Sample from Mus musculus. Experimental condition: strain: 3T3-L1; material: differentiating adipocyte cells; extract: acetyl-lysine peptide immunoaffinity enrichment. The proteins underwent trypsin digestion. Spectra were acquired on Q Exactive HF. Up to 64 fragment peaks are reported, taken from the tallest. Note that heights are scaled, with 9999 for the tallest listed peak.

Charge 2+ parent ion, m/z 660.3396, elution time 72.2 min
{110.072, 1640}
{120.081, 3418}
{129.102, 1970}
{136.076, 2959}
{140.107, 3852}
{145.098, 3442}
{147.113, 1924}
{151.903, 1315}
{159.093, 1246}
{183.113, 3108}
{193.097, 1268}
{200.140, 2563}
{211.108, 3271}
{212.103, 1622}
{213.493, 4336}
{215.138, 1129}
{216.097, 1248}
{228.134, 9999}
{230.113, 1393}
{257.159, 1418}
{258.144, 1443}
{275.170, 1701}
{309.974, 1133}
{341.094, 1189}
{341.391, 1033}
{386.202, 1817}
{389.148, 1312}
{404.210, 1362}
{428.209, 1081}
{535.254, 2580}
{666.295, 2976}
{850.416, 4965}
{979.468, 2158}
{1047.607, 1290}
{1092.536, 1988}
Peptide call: LNLEK[Propionyl]MMEQK (confidence 90%)
Mods: propionylation on K5
Calculated monoisotopic mass: 1318.6625 Da
Protein's organism: Mus musculus
Peak identities:
y1-H2O: 129.102
y1: 147.113
a2: 200.140
b2-NH3: 211.108
b2: 228.134
y2-H2O: 257.159
y2-NH3: 258.144
y2: 275.170
y3-H2O: 386.202
int(MEQ): 389.148
y3: 404.210
y4: 535.254
y5: 666.295
y6: 850.416
y8: 1092.536